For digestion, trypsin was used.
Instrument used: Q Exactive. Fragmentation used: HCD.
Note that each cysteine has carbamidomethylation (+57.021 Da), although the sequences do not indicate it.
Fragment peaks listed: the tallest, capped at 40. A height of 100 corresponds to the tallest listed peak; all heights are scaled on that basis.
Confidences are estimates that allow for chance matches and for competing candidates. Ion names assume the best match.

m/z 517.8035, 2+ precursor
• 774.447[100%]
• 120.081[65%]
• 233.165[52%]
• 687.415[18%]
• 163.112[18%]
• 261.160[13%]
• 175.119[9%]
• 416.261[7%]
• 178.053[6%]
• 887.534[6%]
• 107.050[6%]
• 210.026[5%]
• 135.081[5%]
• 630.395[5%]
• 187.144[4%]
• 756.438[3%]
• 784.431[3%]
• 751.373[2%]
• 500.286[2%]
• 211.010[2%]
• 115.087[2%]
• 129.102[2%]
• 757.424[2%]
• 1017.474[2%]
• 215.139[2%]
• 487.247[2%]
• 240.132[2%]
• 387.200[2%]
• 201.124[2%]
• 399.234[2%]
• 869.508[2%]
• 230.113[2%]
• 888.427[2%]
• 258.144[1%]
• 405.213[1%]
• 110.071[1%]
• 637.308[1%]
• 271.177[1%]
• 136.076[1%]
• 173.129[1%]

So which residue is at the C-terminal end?
That is arginine (R).

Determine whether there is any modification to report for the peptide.
Negative.

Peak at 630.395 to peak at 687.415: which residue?
With a residue mass of 57.021, glycine (G) matches the gap of 57.020.

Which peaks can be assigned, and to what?
y1 at 175.119 | y4 at 416.261 | y6 at 630.395 | y7 at 687.415 | y8 at 774.447 | y9 at 887.534 | b2 at 261.160 | b4 at 405.213 | y2-NH3 at 271.177 | y4-NH3 at 399.234 | y8-H2O at 756.438 | y8-NH3 at 757.424 | b4-H2O at 387.200 | b5-H2O at 500.286 | a2 at 233.165 | internal LS-CO at 173.129 | internal IT-CO at 187.144 | internal LS at 201.124 | internal IT at 215.139 | internal TGA at 230.113 | internal LSG-H2O at 240.132 | internal LSG at 258.144 | immonium F at 120.081

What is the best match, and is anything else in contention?
FLSGITGALR
Estimated confidence: firm, 99%
Alternative assignments: none found

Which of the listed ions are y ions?
y1, y4, y6, y7, y8 and y9.

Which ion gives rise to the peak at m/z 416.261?
Assignment for m/z 416.261: y4, i.e. the last 4 residues (GALR), charge 1+.

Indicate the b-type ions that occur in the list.
b2 and b4.